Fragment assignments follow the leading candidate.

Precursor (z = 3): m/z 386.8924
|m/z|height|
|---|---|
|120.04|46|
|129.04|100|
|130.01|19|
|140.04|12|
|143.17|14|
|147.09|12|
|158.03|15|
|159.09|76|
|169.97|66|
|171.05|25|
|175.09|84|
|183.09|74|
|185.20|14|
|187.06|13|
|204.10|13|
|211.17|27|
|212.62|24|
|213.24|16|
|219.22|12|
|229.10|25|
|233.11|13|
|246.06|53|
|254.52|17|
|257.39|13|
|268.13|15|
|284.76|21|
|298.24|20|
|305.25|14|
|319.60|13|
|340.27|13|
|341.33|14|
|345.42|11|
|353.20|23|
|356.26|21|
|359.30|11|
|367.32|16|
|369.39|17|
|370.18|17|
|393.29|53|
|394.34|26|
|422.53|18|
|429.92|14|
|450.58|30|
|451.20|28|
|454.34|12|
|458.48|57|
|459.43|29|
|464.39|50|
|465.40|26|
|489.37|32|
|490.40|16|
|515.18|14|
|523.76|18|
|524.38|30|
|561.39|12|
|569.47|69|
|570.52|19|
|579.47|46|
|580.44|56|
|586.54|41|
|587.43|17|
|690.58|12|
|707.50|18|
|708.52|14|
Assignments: 175.09 y1 +R, 246.06 y2 +A, 393.29 y3 +F, 464.39 y4 +A, 579.47 y5 +D, 707.50 y6 +Q, 580.44 b5, 120.04 imm F
Rank 1: IKPIQDAFAR
Probability correct: 99%
Modified residues: none; Precursor error: -0.3 ppm; Backbone bonds with an ion: 6 of 9; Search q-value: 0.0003; Source protein: Transcription factor (BK022_04240, A0A1S1P8P6); Species: Methylorubrum extorquens; Observed mass: 1157.655 Da; Stretches of unproven order: I1-I4

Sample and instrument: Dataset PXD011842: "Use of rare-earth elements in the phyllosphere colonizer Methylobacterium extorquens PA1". Origin (species): Methylorubrum extorquens PA1. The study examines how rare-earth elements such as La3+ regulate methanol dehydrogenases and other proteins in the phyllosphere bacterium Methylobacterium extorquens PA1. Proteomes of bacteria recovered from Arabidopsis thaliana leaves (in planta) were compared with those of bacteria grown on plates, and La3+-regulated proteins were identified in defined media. The sample: strain: PA1; material: bacterial cells. Digestion protease: trypsin. Note that the data were acquired on Orbitrap Fusion with HCD fragmentation. Expect fragment mass errors of up to 0.5 m/z.